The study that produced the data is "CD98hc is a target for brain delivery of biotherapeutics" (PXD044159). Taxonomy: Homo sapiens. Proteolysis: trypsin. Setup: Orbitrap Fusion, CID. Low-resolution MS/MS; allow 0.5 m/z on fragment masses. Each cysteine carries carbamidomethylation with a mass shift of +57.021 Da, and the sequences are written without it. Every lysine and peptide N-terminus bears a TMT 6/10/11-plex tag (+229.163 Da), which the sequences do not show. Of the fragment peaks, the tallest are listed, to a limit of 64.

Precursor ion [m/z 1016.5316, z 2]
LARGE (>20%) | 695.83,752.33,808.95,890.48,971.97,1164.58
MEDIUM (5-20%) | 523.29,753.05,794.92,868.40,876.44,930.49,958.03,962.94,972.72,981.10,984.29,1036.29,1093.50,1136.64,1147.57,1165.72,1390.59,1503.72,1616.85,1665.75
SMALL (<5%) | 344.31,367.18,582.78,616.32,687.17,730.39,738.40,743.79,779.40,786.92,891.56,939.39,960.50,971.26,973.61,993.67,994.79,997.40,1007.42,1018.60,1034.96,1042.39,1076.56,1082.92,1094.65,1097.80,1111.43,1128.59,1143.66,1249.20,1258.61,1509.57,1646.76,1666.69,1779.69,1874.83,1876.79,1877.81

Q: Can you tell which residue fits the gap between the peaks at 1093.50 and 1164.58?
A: A residue mass of 71.04, that of alanine (A), matches the observed gap of 71.08.

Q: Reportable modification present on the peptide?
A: None to report.

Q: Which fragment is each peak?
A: {"523.29": "b2", "582.78": "b7^2", "695.83": "b9^2", "752.33": "b10^2", "808.95": "b11^2", "868.40": "y7", "890.48": "b12^2", "930.49": "b5", "939.39": "y8", "962.94": "b13-H2O^2", "971.97": "b13^2", "1076.56": "b6-NH3", "1093.50": "b6", "1094.65": "b6 iso1", "1136.64": "a7", "1147.57": "b7-NH3", "1164.58": "b7", "1165.72": "b7 iso1", "1390.59": "b9", "1503.72": "b10", "1509.57": "y12", "1616.85": "b11", "1646.76": "y13"}

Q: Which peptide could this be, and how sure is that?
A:
1. RHPYFYAPELLYYA, 0.99

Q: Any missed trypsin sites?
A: Number missed: 1, directly after R1.

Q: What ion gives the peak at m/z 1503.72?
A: m/z 1503.72 corresponds to b10, i.e. the first 10 residues (RHPYFYAPEL), charge 1+.

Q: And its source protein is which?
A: Albumin (ALB, P02769, Bos taurus), residues 168 to 181.

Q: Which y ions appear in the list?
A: y7, y8, y12 and y13.